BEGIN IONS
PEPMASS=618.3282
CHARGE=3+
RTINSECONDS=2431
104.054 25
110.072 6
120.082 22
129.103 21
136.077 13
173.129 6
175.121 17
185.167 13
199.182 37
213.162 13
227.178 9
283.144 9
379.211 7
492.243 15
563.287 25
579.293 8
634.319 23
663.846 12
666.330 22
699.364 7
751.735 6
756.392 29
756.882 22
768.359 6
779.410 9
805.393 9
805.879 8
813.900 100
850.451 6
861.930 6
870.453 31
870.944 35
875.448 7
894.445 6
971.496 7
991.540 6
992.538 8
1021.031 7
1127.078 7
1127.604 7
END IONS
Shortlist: none found

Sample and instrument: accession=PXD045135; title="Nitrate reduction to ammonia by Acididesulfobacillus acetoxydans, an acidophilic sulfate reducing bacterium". organism=Acididesulfobacillus acetoxydans. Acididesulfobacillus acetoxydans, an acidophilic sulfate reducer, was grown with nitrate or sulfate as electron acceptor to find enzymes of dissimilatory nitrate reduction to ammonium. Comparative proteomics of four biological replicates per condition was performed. Experimental condition: strain: DSM 29876; material: cells; medium: anoxic basal medium with glycerol and yeast extract; time: mid-exponential phase; treatment: nitrate as electron acceptor (20 mM nitrate). Cleaved with trypsin. For these measurements the instrument was Orbitrap Exploris 480 and fragmentation was done by HCD.